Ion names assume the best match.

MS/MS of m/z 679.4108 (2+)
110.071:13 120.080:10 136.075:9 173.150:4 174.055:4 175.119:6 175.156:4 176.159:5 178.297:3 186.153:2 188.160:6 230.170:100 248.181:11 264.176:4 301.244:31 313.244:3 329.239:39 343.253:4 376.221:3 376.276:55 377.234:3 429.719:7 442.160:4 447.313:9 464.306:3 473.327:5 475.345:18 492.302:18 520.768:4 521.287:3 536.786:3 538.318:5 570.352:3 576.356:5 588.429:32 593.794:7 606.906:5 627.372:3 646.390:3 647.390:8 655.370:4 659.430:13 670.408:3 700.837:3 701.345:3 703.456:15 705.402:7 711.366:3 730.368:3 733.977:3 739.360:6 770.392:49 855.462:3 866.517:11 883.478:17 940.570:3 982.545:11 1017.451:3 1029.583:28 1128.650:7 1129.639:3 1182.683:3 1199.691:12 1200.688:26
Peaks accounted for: [(376.276, "y1+"), (475.345, "y2+"), (588.429, "y3+"), (703.456, "y4+"), (866.517, "y5+"), (1029.583, "y6+"), (329.239, "b1+"), (492.302, "b2+"), (655.370, "b3+"), (770.392, "b4+"), (883.478, "b5+"), (982.545, "b6+"), (301.244, "a1+"), (464.306, "a2+"), (627.372, "a3+"), (670.408, "parent-H2O++"), (442.160, "internal YYD"), (136.075, "immonium Y"), (230.170, "intact tag")]
Possible sequences:
1) [TMT6plex]-VYYDLVK[TMT6plex] | near certain, 99%
Monoisotopic mass: 1356.8059 Da
Precursor mass error: +0.9 ppm
Matched intensity: 64%
Bond coverage: 6 of 6
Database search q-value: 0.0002
Observed mass: 1356.807 Da
Order not shown by the fragments: none

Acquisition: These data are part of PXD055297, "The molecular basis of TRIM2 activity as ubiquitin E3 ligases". Species in the dataset: Homo sapiens and Mus musculus. Sample conditions: method: TMT isobaric labelling, high pH reversed-phase fractionation, nanoLC-MS/MS DDA; fraction: fraction 3. The peptides result from digestion with trypsin. Note that fragmentation was by HCD.